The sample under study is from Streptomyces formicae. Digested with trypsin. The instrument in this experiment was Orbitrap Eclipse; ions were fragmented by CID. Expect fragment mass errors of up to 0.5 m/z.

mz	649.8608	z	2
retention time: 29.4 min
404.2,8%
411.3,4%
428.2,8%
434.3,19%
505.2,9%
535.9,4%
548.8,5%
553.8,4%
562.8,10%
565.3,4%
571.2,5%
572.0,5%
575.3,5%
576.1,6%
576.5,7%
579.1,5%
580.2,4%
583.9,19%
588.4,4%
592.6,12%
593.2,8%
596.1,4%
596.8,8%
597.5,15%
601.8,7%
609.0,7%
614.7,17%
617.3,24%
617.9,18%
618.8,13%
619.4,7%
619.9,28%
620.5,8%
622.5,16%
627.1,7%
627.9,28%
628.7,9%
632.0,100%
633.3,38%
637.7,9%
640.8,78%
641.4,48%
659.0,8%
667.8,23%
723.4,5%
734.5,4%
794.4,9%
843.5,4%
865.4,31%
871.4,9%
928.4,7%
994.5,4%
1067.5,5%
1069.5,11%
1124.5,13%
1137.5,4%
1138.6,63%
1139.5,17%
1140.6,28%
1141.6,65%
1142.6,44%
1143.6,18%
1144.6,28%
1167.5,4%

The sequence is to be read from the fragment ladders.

The neutral mass calculated from the precursor m/z 649.8608 and charge 2+ is 1297.707 Da.

From the C-terminus, the y series, with water plus one proton (19.018) as its origin:
y? 428.2: +409.2 = unidentified residues
y? 565.3: +137.1 = H
y? 622.5: +57.2 = G
y? 723.4: +100.9 = T
y? 794.4: +71.0 = A
y? 865.4: +71.0 = A
Between the last y ion and the whole peptide (MH+): 433.3 = E with the terminal +304.21

From a start of one proton (1.007), the b ions read from the N-terminal end:
b1 434.3: +433.3 = E with the terminal +304.21
b2 505.2: +70.9 = A
b3 576.5: +71.3 = A
b5 734.5: +158.0 = a mass that would fit A + S, or G + T
b6 871.4: +136.9 = H
b7 928.4: +57.0 = G
b9 1124.5: +196.1 = a mass that would fit P + V
Spacing between the final b ion and MH+ minus water: 156.2 = R

These steps get as far as [TMTpro]-EAATGHG<196.1>R, leaving the gaps open.

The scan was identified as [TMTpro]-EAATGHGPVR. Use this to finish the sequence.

196.1 = PV (calculated 196.121)
The peptide's calculated mass is 1297.706 Da.

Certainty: 0.99
Fragment matches:
428.2 → y4
565.3 → y5
622.5 → y6
723.4 → y7
794.4 → y8
865.4 → y9
434.3 → b1
505.2 → b2
576.5 → b3
734.5 → b5
871.4 → b6
928.4 → b7
1124.5 → b9
562.8 → b9++
411.3 → y4-NH3
843.5 → a6
640.8 → prec-H2O++